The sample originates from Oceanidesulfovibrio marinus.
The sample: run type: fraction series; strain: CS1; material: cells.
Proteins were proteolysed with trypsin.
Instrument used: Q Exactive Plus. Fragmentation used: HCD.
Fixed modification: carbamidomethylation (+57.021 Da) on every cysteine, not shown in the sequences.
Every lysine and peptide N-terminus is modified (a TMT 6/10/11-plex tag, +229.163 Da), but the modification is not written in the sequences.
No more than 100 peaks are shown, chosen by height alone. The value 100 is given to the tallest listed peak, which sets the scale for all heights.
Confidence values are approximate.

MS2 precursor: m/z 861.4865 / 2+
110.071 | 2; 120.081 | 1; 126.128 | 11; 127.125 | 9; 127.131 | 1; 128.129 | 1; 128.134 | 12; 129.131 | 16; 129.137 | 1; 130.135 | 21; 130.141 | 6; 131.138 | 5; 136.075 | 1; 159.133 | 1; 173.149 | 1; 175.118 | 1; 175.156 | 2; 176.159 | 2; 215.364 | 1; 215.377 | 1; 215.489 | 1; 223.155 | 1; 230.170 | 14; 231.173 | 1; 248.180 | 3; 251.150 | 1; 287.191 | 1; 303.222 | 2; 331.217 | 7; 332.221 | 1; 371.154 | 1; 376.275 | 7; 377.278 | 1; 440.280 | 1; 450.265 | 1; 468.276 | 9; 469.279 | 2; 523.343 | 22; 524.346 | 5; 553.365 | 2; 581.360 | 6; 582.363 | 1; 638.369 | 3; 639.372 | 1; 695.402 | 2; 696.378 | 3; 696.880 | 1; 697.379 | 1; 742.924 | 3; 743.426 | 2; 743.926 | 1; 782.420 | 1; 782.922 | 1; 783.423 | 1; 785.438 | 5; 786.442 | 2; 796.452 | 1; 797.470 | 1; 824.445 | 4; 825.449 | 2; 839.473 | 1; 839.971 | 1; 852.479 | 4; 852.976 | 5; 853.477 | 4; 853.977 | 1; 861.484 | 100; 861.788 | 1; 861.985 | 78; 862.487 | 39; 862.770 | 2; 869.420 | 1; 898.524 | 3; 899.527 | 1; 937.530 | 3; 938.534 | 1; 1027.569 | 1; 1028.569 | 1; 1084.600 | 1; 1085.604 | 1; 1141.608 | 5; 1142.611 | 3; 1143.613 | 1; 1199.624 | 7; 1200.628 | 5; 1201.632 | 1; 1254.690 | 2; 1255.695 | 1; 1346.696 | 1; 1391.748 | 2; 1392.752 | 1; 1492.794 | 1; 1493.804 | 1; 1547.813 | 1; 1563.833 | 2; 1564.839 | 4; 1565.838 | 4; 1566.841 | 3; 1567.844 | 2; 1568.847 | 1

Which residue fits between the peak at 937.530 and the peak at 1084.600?
Taking the difference yields 147.070, in agreement with phenylalanine (F), residue mass 147.068.

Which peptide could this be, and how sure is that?
#1 THINEIFDFK | 99%

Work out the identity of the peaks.
| m/z | ion |
|---|---|
| 376.275 | y1 |
| 523.343 | y2 |
| 638.369 | y3 |
| 785.438 | y4 |
| 898.524 | y5 |
| 1027.569 | y6 |
| 1141.608 | y7 |
| 1254.690 | y8 |
| 1391.748 | y9 |
| 696.378 | y9++ |
| 331.217 | b1 |
| 468.276 | b2 |
| 581.360 | b3 |
| 695.402 | b4 |
| 824.445 | b5 |
| 937.530 | b6 |
| 1084.600 | b7 |
| 1199.624 | b8 |
| 1346.696 | b9 |
| 450.265 | b2-H2O |
| 303.222 | a1 |
| 440.280 | a2 |
| 553.365 | a3 |
| 796.452 | a5 |
| 852.479 | parent-H2O++ |
| 852.976 | parent-NH3++ |
| 861.484 | parent++ |
| 223.155 | internal HI-CO |
| 251.150 | internal HI |
| 110.071 | imm(H) |
| 120.081 | imm(F) |
| 230.170 | intact tag |
| 126.128 | reporter ion |
| 127.125 | reporter ion |
| 127.131 | reporter ion |
| 128.129 | reporter ion |
| 128.134 | reporter ion |
| 129.131 | reporter ion |
| 129.137 | reporter ion |
| 130.135 | reporter ion |
| 130.141 | reporter ion |
| 131.138 | reporter ion |
| 231.173 | intact tag 13C |
| 332.221 | b1 13C |
| 377.278 | y1 13C |
| 469.279 | b2 13C |
| 524.346 | y2 13C |
| 582.363 | b3 13C |
| 639.372 | y3 13C |
| 696.880 | y9++ 13C |
| 697.379 | y9++ 13C2 |
| 786.442 | y4 13C |
| 825.449 | b5 13C |
| 853.477 | parent-NH3++ 13C |
| 853.977 | parent-NH3++ 13C2 |
| 861.985 | parent++ 13C |
| 862.487 | parent++ 13C2 |
| 899.527 | y5 13C |
| 938.534 | b6 13C |
| 1028.569 | y6 13C |
| 1085.604 | b7 13C |
| 1142.611 | y7 13C |
| 1143.613 | y7 13C2 |
| 1200.628 | b8 13C |
| 1201.632 | b8 13C2 |
| 1255.695 | y8 13C |
| 1392.752 | y9 13C |

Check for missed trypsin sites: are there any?
Zero.

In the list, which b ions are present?
b1, b2, b3, b4, b5, b6, b7, b8 and b9.

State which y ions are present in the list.
y1, y2, y3, y4, y5, y6, y7, y8 and y9.